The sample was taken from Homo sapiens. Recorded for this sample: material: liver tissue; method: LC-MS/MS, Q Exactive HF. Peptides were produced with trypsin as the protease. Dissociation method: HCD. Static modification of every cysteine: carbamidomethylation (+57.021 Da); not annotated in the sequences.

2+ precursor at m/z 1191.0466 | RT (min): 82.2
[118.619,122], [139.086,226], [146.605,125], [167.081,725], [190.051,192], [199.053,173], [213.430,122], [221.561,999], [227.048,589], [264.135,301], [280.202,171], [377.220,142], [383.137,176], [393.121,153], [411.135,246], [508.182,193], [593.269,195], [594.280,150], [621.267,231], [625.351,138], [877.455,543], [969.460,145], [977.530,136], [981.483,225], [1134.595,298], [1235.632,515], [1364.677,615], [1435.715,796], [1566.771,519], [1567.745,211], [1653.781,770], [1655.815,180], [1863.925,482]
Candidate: (+42.01)-CMSPPISMAETSAVCTAASVIR, probable
Molecular formula: C97H165N27O34S4
Precursor error: -4.6 ppm
Cleavages seen: 8 of 21
Taxon: Homo sapiens
Observed mass: 2380.079 Da
Order not shown by the fragments: C1-P4, P5-I6, S12-V14, C15-R22
Matched peaks:
1435.715,y14
1653.781,y16
1364.677,y13
877.455,y8
1566.771,y15
1235.632,y12
1863.925,y18
1134.595,y11
393.121,a3